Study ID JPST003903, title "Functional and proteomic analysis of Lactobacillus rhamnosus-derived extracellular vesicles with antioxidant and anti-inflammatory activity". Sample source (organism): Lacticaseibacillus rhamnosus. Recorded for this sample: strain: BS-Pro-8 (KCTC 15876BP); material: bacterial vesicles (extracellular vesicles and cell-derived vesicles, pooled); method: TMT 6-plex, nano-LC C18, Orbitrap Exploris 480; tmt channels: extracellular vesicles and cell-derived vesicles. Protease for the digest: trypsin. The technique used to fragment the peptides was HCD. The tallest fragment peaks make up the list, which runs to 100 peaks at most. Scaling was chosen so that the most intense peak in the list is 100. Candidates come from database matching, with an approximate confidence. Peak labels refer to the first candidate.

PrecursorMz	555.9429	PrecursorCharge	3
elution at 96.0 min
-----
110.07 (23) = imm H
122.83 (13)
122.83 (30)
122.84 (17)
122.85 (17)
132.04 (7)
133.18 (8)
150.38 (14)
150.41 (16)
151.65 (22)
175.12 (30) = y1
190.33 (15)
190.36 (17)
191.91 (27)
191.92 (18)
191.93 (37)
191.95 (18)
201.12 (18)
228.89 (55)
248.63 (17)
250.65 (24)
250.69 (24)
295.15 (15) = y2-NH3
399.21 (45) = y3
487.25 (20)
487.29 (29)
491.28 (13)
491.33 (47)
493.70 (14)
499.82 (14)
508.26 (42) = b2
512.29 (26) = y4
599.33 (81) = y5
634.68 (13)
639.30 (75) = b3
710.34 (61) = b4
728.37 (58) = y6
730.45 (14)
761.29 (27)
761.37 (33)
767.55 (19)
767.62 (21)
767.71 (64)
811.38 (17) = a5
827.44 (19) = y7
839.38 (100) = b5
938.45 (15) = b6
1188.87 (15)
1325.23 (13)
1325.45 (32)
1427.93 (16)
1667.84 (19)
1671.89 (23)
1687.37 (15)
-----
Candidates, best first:
1. [+229.1629]-DYMAEVESISHR	99%
Molecular formula: C68[13C]4H113N18[15N]O24S
Calculated mass: 1664.8031 Da
Precursor mass error: +2.3 ppm
Explained intensity: 41%
Cleavages seen: 9 of 11
Protein: Diacylglycerol kinase (BWR10_04950, A0A179XVR9)
Location: 317-328
Neutral mass: 1664.807 Da
Residues the ladder does not order: D1-Y2, S10-H11